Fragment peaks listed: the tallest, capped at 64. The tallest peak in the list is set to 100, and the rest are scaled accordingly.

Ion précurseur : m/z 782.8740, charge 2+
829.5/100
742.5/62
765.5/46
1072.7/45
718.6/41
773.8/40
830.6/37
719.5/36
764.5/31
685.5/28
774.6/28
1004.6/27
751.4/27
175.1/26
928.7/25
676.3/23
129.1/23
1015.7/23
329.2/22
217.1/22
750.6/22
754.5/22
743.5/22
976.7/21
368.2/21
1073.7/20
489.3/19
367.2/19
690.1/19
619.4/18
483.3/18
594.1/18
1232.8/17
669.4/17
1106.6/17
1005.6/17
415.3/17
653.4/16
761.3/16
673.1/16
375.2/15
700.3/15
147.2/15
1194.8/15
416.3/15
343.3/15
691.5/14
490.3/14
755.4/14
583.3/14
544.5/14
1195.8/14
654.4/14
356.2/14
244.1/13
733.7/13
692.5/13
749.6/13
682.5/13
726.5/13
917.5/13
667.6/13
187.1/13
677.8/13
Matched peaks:
| m/z | ion |
|---|---|
| 175.1 | y1 |
| 489.3 | y4 |
| 685.5 | y6 |
| 742.5 | y7 |
| 829.5 | y8 |
| 928.7 | y9 |
| 1015.7 | y10 |
| 1072.7 | y11 |
| 1232.8 | y12 |
| 619.4 | b7-H2O |
| 773.8 | prec-H2O 2+ |
| 743.5 | y7 13C |
| 830.6 | y8 13C |
| 1073.7 | y11 13C |
Interpretation: ASSSC(+57.02)GSVSGPVSQVR (firm, 99%)
Modifications: carbamidomethylation on C5; Formula: C61H105N21O25S; Share of listed intensity explained: 34%; Bond coverage: 9 of 15; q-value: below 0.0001; Species: Toxoplasma gondii; Measured neutral mass: 1563.733 Da; Residues the ladder does not order: A1-S4, P11-V12, S13-V15

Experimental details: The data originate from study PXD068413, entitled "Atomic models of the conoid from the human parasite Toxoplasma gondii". Source species: Toxoplasma gondii. Protease used: trypsin. Instrument used: Orbitrap Eclipse. MS2 resolution: low (0.5 m/z tolerance).